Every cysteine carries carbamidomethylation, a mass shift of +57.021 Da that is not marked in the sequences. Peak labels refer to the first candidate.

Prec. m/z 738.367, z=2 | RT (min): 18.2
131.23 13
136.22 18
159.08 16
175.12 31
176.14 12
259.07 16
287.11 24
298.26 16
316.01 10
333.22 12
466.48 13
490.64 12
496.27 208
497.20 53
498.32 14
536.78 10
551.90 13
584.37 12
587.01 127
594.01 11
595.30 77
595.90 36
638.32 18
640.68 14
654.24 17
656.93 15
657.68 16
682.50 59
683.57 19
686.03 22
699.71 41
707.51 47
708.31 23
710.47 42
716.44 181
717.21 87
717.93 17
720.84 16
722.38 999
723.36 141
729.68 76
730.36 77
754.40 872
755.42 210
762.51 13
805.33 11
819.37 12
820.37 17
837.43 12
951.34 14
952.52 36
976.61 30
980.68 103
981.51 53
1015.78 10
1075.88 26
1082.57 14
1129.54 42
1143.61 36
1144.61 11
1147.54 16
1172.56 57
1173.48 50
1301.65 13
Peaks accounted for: 175.12 -> y1 +R; 333.22 -> y3 +GT; 496.27 -> y4 +Y; 722.38 -> y6 +PE; 595.30 -> y10^2; 287.11 -> b3 +TGQ; 754.40 -> b7; 980.68 -> b9 +PE; 1143.61 -> b10 +Y; 1301.65 -> b12 +GT; 976.61 -> y8-NH3; 952.52 -> a9; 723.36 -> y6 isotope; 755.42 -> b7 isotope; 981.51 -> b9 isotope; 1144.61 -> b10 isotope
Ranked matches:
1) TGQPVRDPEYGTR, probability 99%
Mods: none
Monoisotopic mass: 1474.7165 Da
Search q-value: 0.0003
Precursor neutral mass: 1474.719 Da

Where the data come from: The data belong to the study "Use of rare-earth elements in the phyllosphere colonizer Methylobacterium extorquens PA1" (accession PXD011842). The origin of the sample is Methylorubrum extorquens PA1. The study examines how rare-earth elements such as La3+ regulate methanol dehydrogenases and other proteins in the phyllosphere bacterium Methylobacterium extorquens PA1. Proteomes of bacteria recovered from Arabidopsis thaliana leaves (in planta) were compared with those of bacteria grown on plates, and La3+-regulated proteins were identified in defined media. Sample details: strain: PA1; material: bacterial cells. Proteins were subjected to digestion with trypsin. Fragment spectra were generated by HCD and measured on Orbitrap Fusion. Fragments were measured at unit resolution, so match them within 0.5 m/z.